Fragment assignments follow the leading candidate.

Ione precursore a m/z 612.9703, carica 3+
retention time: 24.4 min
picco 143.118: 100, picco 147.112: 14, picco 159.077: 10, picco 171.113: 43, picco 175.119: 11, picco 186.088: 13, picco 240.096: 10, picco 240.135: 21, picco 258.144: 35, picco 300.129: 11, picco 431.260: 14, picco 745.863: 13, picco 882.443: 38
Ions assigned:
| m/z | ion |
|---|---|
| 143.118 | a2 |
| 147.112 | y1 |
| 159.077 | int(SA) |
| 171.113 | b2 |
| 186.088 | int(GQ) |
| 240.135 | b3-H2O |
| 258.144 | b3 |
| 300.129 | int(GGQG) |
| 431.260 | y4 |
| 745.863 | y16-H2O++ |
| 882.443 | y9 |
Peptide candidates:
- AVSAGGQGAQQGGHAEVGQK 90%
Monoisotopic mass: 1835.8874 Da; Mass error: +0.9 ppm; Matched intensity: 94%; Precursor neutral mass: 1835.889 Da

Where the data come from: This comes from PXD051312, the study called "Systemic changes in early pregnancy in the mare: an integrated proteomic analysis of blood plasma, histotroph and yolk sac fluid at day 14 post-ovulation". The specimen is from Equus caballus. Digested with trypsin. Fragmentation | HCD.